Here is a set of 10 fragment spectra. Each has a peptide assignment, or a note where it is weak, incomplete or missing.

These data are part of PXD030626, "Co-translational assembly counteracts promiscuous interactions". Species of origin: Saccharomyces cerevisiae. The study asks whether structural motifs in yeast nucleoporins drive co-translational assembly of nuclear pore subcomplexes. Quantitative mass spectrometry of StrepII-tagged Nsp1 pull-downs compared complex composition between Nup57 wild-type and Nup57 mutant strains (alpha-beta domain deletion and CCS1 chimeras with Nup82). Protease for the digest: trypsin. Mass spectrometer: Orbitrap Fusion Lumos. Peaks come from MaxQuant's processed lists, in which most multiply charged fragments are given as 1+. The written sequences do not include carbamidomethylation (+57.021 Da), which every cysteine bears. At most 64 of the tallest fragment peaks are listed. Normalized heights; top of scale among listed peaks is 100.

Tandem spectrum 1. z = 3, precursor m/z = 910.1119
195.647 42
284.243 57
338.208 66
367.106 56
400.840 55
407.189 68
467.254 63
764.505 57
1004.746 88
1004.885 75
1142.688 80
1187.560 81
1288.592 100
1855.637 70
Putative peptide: (-17.03)-QLLELFEDNEIITAENDVNTEAPK
Probability correct: 60%
Could also be: none
Measured neutral mass: 2727.314 Da
Interpreted peaks: y11 (1187.56); y12 (1288.59); b3 (338.21); b4 (467.25)

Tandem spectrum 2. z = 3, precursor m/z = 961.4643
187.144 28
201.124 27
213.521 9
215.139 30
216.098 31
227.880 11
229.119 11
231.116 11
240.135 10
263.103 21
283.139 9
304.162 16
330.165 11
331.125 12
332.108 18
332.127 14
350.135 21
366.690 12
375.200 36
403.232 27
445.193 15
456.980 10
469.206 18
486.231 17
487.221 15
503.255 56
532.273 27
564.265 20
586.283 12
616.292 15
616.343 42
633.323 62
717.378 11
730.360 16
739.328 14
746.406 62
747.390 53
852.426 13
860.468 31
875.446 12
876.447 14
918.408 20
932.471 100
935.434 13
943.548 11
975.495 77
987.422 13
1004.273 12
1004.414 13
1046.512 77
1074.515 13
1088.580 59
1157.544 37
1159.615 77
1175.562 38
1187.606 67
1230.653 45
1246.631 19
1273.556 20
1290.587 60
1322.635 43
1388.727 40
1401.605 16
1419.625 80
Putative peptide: FDSIGNGMLSSQEASQAAIDLMLQNNK
Probability correct: 90%
Could also be: none
Intensity explained: 37%
Measured neutral mass: 2881.371 Da
Interpreted peaks: y3 (375.20); y4 (503.26); y5 (616.34); y6 (747.39); y7 (860.47); y8 (975.50); y9 (1088.58); y10 (1159.62); y11 (1230.65); b2 (263.10); b3 (350.14); b9 (935.43); y4-NH3 (486.23); y6-NH3 (730.36); b3-H2O (332.13); b9-NH3 (918.41); b14-H2O (1419.63)

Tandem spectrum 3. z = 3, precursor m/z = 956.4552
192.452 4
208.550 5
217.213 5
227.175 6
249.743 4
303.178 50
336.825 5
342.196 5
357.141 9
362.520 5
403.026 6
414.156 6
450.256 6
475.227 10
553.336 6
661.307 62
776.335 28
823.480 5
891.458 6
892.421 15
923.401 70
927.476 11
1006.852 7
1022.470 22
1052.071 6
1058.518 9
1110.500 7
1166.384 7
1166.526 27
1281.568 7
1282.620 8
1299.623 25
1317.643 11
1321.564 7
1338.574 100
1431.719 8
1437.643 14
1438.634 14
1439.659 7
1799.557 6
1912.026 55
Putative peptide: EGSTPTAGILMTTGIVGDGSVFDWGDQR
Probability correct: 90%
Could also be: none
Intensity explained: 70%
Measured neutral mass: 2866.344 Da
Interpreted peaks: y2 (303.18); y4 (475.23); y5 (661.31); y6 (776.34); y7 (923.40); y8 (1022.47); y10 (1166.53); y12 (1338.57); y13 (1437.64); b10 (927.48); b11 (1058.52); b14 (1317.64); b4-H2O (357.14); b14-H2O (1299.62); internal IL (227.18); internal PTAGIL (553.34); y13 13C (1438.63)

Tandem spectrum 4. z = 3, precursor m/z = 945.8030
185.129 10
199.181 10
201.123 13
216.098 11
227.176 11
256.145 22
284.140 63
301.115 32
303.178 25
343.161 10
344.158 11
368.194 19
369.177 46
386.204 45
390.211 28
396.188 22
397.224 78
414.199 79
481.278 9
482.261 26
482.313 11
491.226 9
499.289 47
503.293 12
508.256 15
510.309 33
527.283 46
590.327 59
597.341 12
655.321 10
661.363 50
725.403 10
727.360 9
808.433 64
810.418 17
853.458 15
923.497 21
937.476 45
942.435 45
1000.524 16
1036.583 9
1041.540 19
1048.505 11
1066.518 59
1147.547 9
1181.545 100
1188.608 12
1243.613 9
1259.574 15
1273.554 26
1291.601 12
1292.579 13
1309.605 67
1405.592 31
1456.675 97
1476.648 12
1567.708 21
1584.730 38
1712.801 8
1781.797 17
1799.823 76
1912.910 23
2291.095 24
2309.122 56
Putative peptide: AGGDLIPWLISQQFQDEEFASLSGAR
Probability correct: 99%
Could also be: none
Intensity explained: 81%
Measured neutral mass: 2834.387 Da
Interpreted peaks: y3 (303.18); y4 (390.21); y5 (503.29); y6 (590.33); y7 (661.36); y8 (808.43); y9 (937.48); y10 (1066.52); y11 (1181.55); y12 (1309.61); y13 (1456.68); y14 (1584.73); y15 (1712.80); y16 (1799.82); y17 (1912.91); y20 (2309.12); b4 (301.12); b5 (414.20); b6 (527.28); b8 (810.42); b9 (923.50); b10 (1036.58); y10-H2O (1048.51); y12-H2O (1291.60); y12-NH3 (1292.58); y14-NH3 (1567.71); y16-H2O (1781.80); y20-H2O (2291.10); b5-H2O (396.19); a5 (386.20); a6 (499.29); internal LI-CO (199.18); internal IS (201.12); internal SQ (216.10); internal LI (227.18); internal PW-CO (256.15); internal PW (284.14); internal GGDL (343.16); internal SQQ (344.16); internal IPW (397.22); internal SQQF (491.23); internal LIPW (510.31); internal PWLIS (597.34); internal PWLISQ (725.40)

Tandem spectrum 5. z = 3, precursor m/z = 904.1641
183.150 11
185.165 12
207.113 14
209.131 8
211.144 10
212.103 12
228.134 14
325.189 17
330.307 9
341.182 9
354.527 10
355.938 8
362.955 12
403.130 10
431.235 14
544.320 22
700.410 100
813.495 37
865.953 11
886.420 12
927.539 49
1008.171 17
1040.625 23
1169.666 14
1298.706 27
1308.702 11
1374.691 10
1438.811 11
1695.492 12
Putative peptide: SFPNLKPLLDSSLEELNIGVLNAAR
Probability correct: 90%
Could also be: none
Intensity explained: 69%
Measured neutral mass: 2709.470 Da
Interpreted peaks: y4 (431.24); y5 (544.32); y7 (700.41); y8 (813.50); y9 (927.54); y10 (1040.63); y11 (1169.67); y12 (1298.71); a2 (207.11); internal PL-CO (183.15); internal PL (211.14); internal PN (212.10); internal NL (228.13); internal PNL (325.19)

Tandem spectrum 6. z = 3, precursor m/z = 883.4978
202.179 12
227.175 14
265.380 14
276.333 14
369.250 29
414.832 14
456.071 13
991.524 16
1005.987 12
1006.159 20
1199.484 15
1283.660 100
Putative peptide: IIILFSLVITQVGFSGAYM(+15.99)IFTAK
Probability correct: 60%
Could also be: none
Measured neutral mass: 2647.472 Da
Interpreted peaks: b2 (227.18)

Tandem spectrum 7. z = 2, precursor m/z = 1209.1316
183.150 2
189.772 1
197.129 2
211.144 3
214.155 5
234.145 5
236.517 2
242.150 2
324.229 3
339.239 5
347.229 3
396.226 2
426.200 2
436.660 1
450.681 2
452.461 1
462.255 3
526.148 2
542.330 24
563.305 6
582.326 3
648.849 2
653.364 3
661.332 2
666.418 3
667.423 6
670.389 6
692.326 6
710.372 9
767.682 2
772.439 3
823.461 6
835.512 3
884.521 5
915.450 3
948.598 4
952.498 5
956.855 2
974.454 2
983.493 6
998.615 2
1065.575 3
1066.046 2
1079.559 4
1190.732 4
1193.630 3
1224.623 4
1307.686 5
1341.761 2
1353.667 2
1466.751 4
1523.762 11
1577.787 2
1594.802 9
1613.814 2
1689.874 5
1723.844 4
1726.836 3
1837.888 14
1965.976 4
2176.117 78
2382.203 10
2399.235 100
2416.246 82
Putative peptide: QIPLKNEASENQLEIFTDISK
Probability correct: 99%
Could also be: none
Intensity explained: 41%
Measured neutral mass: 2416.249 Da
Interpreted peaks: y2 (234.15); y3 (347.23); y4 (462.26); y5 (563.31); y6 (710.37); y8 (952.50); y9 (1065.58); y10 (1193.63); y11 (1307.69); y13 (1523.76); y15 (1723.84); y16 (1837.89); y17 (1965.98); y17++ (983.49); y19 (2176.12); b2 (242.15); b7 (823.46); b11 (1224.62); b14 (1594.80); y19-H2O++ (1079.56); b14-NH3 (1577.79); b15-H2O (1689.87); a2 (214.16); internal IPL (324.23); internal PLK (339.24); internal PLKNE (582.33); internal PLKNEA (653.36)

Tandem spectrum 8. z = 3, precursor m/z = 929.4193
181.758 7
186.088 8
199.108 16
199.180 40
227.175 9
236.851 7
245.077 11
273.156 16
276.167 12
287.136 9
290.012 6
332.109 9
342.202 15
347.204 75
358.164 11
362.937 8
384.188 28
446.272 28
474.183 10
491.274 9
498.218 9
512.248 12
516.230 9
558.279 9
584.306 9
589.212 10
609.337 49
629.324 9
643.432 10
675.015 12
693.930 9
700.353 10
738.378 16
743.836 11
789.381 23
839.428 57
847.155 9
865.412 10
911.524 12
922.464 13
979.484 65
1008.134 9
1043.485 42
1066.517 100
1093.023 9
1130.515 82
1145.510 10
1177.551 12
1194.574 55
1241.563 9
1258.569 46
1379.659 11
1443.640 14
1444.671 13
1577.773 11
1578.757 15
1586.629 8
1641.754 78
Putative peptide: IIDESAADNSEPTGQQSGM(+15.99)TEYVATR
Probability correct: 99%
Could also be: none
Intensity explained: 76%
Measured neutral mass: 2785.236 Da
Interpreted peaks: y2 (276.17); y3 (347.20); y4 (446.27); y5 (609.34); y6 (738.38); y7 (839.43); y9 (1043.49); y10 (1130.52); y11 (1258.57); y13 (1443.64); y15 (1641.75); b2 (227.18); b3 (342.20); b5 (558.28); b7 (700.35); y8-CH4SO (922.46); y9-CH4SO (979.48); y10-CH4SO (1066.52); y11-CH4SO (1194.57); y13-CH4SO (1379.66); a2 (199.18); internal GQ (186.09); internal PT (199.11); internal DE (245.08); internal TGQ (287.14); internal DES (332.11); internal IDE (358.16); internal PTGQ (384.19); internal PTGQQ (512.25)

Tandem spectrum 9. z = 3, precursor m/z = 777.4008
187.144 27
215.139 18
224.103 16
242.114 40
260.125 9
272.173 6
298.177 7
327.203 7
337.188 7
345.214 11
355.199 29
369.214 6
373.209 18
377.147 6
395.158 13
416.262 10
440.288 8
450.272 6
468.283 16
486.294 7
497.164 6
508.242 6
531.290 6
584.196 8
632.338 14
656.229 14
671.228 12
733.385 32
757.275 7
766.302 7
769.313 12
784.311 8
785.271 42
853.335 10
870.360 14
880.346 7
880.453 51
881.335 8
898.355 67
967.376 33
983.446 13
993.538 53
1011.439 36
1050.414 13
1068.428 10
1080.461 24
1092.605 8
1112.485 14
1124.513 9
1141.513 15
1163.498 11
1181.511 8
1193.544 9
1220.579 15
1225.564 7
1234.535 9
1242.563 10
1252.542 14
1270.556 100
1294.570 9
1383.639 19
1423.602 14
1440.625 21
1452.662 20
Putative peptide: TLTAFTDSLSNSVLFTTDVAAR
Probability correct: 90%
Could also be: none
Intensity explained: 23%
Measured neutral mass: 2329.181 Da
Interpreted peaks: y4 (416.26); y5 (531.29); y6 (632.34); y7 (733.39); y8 (880.45); y9 (993.54); y10 (1092.61); b2 (215.14); b3-H2O (298.18); b4-H2O (369.21); b12-H2O (1220.58); a2 (187.14)

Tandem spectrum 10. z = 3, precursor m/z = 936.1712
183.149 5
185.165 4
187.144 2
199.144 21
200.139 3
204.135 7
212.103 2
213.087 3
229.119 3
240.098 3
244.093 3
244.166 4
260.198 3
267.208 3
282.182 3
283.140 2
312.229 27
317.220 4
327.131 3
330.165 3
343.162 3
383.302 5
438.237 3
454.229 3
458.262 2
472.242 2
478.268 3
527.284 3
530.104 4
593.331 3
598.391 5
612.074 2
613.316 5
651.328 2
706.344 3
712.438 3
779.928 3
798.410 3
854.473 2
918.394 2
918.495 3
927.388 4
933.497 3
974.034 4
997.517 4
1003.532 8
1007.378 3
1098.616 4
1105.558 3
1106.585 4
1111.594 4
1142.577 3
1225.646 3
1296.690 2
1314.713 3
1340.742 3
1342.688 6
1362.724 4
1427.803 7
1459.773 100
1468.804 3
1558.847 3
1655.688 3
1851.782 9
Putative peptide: LDKDLFQHIDIQELEKENPLALGK
Probability correct: 99%
Could also be: none
Intensity explained: 17%
Measured neutral mass: 2805.492 Da
Interpreted peaks: y2 (204.14); y3 (317.22); y6 (598.39); y7 (712.44); y10 (1098.62); y12 (1340.74); y13 (1468.80); y17++ (974.03); y19++ (1111.59); y21++ (1225.65); b2 (229.12); b4 (472.24); b8 (997.52); b10++ (613.32); b13++ (798.41); b4-H2O (454.23)